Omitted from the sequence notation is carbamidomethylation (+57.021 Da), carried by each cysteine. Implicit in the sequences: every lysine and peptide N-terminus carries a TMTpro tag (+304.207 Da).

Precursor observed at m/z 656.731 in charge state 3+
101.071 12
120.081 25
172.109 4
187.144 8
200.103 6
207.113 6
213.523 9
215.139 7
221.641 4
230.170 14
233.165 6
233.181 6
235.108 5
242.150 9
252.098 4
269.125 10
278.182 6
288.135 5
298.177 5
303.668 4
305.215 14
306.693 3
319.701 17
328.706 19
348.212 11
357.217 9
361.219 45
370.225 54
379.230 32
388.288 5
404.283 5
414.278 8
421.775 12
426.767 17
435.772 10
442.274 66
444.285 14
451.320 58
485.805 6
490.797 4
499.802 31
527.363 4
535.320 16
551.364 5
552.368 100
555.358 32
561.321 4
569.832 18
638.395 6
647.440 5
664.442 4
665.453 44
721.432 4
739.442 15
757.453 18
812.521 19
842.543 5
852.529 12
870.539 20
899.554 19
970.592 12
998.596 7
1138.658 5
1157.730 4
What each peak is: 552.37 y2, 442.27 b1, 451.32 y1, 370.23 b4-H2O++, 665.45 y3, 379.23 b4++, 555.36 b2, 499.80 b6++, 120.08 immonium F, 870.54 b5, 812.52 y4, 328.71 b3++, 899.55 y5, 569.83 b8-H2O++, 757.45 b4, 319.70 b3-H2O++, 426.77 b5-H2O++, 535.32 b7++, 739.44 b4-H2O, 305.22 intact tag, 970.59 y6, 852.53 b5-H2O, 101.07 immonium Q, 435.77 b5++, 242.15 LQ internal, 187.14 IT-CO internal, 414.28 a1, 215.14 IT internal, 998.60 b6, 207.11 SF-CO internal, 200.10 QA internal, 278.18 b2++, 638.40 b3-H2O, 647.44 y3-H2O, 1138.66 b8-H2O, 235.11 SF internal, 842.54 a5, 527.36 a2, 221.64 b1++, 172.11 QA-CO internal, 490.80 b6-H2O++
Suggested sequence: HITTLQASFLTK - 99%
Modified residues: only the fixed ones
Calculated mass: 1967.1701 Da
Share of listed intensity explained: 80%
Backbone bonds with an ion: 11 of 11
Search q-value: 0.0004
Organism: Homo sapiens
Order not fixed by the main ion series: none

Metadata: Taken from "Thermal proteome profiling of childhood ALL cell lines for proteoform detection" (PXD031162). Taxon: Homo sapiens. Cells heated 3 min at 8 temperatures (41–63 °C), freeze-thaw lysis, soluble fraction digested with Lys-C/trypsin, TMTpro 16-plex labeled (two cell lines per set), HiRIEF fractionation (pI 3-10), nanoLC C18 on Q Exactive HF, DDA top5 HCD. Experimental condition: material: cells; health: childhood B cell precursor acute lymphoblastic leukemia; extract: soluble protein after heat treatment; fraction: 56. The protease here was trypsin. Mass spectrometer Q Exactive HF, fragmentation HCD.